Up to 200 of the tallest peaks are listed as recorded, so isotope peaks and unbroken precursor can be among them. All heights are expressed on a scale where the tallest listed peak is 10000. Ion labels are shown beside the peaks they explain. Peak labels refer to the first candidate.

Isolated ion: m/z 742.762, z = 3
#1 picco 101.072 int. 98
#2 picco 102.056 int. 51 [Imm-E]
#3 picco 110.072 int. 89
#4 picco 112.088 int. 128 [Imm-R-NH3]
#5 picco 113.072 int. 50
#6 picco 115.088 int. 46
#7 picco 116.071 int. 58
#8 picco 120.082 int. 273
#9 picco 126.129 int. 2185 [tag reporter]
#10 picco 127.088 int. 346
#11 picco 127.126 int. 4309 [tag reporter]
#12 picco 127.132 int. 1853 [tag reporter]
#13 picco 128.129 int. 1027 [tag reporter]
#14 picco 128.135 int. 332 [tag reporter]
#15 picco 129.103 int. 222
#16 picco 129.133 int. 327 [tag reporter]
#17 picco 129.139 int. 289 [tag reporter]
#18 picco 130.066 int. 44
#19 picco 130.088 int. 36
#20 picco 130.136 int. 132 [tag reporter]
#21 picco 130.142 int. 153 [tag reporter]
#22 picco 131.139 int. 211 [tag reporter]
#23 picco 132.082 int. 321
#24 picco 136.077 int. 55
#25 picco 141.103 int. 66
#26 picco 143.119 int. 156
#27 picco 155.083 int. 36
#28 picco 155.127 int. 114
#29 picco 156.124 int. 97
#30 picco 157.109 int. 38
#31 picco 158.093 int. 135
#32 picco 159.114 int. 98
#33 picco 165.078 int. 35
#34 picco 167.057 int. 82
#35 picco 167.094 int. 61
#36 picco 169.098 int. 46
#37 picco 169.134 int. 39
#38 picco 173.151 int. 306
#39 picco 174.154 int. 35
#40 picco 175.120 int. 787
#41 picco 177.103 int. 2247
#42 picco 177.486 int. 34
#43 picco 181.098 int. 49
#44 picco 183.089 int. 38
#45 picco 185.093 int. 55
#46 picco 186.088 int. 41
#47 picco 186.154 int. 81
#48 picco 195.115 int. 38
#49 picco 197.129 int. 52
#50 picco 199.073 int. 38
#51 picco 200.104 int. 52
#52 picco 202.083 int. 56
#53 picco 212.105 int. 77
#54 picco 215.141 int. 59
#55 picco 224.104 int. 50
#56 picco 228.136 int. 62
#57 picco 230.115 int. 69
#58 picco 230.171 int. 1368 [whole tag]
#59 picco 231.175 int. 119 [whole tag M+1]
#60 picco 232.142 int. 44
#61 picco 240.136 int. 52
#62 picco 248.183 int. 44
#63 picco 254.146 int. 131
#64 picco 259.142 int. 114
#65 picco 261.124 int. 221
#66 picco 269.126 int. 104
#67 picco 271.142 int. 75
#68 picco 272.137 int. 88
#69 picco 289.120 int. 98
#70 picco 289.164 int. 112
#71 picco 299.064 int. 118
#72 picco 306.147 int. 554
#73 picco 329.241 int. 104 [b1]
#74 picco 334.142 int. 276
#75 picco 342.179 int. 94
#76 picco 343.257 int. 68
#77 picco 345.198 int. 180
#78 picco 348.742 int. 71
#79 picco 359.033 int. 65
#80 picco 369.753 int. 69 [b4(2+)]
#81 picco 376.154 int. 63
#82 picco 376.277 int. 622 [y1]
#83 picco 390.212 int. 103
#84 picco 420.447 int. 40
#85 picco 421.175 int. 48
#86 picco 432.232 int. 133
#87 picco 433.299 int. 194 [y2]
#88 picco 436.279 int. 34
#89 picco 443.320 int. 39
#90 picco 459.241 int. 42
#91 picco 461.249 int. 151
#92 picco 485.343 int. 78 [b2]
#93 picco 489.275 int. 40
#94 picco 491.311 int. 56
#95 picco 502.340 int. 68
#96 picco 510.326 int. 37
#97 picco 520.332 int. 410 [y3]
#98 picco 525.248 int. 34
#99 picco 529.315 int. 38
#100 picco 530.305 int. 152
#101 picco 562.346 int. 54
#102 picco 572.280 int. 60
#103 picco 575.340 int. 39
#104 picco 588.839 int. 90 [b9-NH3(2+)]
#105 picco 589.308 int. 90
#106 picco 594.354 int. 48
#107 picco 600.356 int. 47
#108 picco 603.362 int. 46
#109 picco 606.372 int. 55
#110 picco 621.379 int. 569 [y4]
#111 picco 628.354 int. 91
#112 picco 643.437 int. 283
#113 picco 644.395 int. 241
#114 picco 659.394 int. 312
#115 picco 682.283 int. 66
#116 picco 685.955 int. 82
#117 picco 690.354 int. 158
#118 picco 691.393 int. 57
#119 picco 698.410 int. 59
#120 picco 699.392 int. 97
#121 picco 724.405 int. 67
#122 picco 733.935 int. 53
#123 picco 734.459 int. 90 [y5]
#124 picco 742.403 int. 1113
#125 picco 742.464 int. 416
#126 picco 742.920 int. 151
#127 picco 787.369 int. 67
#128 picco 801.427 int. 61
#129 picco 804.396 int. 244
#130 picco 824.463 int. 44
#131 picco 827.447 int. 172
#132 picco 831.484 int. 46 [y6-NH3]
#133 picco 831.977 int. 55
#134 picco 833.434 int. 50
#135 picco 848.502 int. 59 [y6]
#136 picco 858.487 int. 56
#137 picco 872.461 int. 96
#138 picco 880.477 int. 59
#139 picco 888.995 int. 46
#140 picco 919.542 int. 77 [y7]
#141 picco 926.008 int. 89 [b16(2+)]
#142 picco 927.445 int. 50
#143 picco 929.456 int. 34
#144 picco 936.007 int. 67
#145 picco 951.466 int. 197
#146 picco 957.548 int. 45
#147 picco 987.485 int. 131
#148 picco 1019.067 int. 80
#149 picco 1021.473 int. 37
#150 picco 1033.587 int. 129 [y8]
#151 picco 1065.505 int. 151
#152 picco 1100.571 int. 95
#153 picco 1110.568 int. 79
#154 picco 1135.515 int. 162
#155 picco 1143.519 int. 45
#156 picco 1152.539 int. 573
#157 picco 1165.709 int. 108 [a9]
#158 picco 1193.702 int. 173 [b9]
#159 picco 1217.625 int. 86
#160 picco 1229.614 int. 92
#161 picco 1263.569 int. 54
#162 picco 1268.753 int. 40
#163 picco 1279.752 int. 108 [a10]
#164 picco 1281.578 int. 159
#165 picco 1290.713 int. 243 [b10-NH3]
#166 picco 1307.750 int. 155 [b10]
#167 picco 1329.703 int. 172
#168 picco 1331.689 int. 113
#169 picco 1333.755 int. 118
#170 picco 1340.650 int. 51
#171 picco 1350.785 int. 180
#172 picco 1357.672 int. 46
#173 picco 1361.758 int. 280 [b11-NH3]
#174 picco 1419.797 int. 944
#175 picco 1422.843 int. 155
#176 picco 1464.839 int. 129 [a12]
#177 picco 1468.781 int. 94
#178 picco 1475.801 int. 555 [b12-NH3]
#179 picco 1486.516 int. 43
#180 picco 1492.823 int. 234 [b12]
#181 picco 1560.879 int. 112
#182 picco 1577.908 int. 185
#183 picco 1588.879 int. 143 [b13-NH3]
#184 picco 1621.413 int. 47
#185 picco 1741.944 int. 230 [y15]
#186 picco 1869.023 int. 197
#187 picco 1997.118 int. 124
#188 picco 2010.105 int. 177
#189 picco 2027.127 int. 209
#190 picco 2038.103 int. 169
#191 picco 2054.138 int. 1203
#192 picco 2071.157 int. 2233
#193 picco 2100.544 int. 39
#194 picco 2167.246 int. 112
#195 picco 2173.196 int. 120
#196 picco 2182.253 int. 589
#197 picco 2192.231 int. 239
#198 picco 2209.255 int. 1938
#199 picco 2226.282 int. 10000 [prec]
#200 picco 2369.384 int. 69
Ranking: {"[+229.1629]-VRPRPAGTENANLTSGK[+229.1629]": 0.90}
Calculated monoisotopic mass: 2225.2646 Da
Intensity explained: 50%
Backbone bonds with an ion: 11 of 16
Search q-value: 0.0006
Protein: Aspartate--tRNA(Asp/Asn) ligase (aspS, Q0KEG8)
Residues: 78-94
Observed mass: 2225.264 Da
Order taken from the database: P3-R4, P5-E9

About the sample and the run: Material from Cupriavidus necator H16 was analysed. The digest was prepared with trypsin. Acquisition was done on Q Exactive. Where isotope peaks gave a fragment's charge, it was converted to its singly charged m/z.